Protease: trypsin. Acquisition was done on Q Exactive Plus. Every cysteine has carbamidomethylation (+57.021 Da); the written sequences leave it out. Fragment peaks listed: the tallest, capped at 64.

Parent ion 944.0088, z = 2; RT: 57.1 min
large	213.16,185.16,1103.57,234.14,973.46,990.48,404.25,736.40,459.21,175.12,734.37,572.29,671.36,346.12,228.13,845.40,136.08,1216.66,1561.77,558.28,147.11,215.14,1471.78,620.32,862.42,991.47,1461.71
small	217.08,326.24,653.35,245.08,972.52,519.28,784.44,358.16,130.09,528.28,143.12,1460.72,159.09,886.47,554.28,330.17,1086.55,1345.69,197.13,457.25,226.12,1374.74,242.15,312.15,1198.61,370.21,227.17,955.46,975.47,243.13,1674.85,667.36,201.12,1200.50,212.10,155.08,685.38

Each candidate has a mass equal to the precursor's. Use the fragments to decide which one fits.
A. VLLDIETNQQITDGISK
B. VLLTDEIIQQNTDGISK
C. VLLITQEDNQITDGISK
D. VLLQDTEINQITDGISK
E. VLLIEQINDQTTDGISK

Option B. Per candidate, the matched b and y ions number 11 for A, 18 for B, 9 for C, 9 for D and 9 for E.

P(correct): 99%
Peak identities:
m/z 130.09: y1-17
m/z 147.11: y1
m/z 185.16: a2
m/z 197.13: internal-LT-18
m/z 201.12: internal-IS
m/z 213.16: b2
m/z 215.14: internal-LT
m/z 217.08: internal-TD
m/z 227.17: internal-LL
m/z 234.14: y2
m/z 242.15: internal-IQ
m/z 243.13: internal-EI
m/z 245.08: internal-DE
m/z 312.15: internal-LTD-18
m/z 326.24: b3
m/z 330.17: internal-LTD
m/z 346.12: internal-TDE
m/z 358.16: internal-DEI
m/z 370.21: internal-IQQ
m/z 404.25: y4
m/z 459.21: internal-LTDE
m/z 519.28: y5
m/z 620.32: y6
m/z 653.35: b6-18
m/z 671.36: b6
m/z 734.37: y7
m/z 784.44: b7
m/z 845.40: y8-17
m/z 862.42: y8
m/z 973.46: y9-17
m/z 990.48: y9
m/z 1086.55: y10-17
m/z 1103.57: y10
m/z 1216.66: y11
m/z 1345.69: y12
m/z 1460.72: y13
m/z 1561.77: y14
m/z 1674.85: y15